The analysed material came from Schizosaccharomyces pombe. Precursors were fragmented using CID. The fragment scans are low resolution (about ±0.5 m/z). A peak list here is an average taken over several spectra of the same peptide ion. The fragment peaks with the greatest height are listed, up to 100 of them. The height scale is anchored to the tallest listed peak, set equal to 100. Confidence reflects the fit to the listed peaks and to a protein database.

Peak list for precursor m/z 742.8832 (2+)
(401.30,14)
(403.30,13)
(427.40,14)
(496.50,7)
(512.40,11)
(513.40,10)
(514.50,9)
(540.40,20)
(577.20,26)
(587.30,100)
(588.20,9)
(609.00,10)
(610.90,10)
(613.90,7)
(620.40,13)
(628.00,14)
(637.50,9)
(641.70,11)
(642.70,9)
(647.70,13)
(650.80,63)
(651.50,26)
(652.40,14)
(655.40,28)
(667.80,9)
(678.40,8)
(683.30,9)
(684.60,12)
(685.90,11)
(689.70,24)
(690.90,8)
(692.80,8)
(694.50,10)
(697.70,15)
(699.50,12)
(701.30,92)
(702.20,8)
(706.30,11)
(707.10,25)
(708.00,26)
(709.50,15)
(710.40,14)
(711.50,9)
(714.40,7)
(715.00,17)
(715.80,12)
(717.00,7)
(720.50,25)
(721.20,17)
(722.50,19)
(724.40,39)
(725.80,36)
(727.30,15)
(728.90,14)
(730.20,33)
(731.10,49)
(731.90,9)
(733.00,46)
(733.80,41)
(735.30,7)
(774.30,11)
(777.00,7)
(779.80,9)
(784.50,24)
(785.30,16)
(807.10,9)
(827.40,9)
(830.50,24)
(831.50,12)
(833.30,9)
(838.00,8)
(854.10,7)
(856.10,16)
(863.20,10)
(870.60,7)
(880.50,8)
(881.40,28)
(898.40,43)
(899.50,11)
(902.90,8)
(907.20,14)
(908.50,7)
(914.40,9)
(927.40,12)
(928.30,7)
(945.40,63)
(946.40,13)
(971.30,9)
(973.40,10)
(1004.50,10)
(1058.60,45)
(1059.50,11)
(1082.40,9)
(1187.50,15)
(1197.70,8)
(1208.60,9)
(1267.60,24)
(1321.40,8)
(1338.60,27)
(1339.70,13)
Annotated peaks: y4 = 403.30; a5 = 512.40; b5 = 540.40; y6 = 587.30; y6 iso1 = 588.20; y12^2+ = 650.80; b6 = 655.40; y7-H2O = 683.30; y7 = 701.30; y7 iso1 = 702.20; y8 = 830.50; y8 iso1 = 831.50; b8-NH3 = 881.40; b8 = 898.40; b8 iso1 = 899.50; y9-H2O = 927.40; y9 = 945.40; y9 iso1 = 946.40; y10 = 1058.60; y10 iso1 = 1059.50; y11 = 1187.50; b12 = 1267.60; b13 = 1338.60; b13 iso1 = 1339.70
Best match: AILELDENPSNAAK
Confidence: near certain
Mods: none | Formula: C63H105N17O24 | Cleavages seen: 10 of 13 | Taxon: Schizosaccharomyces pombe | Order not shown by the fragments: A1-I2, P9-S10, N11-A12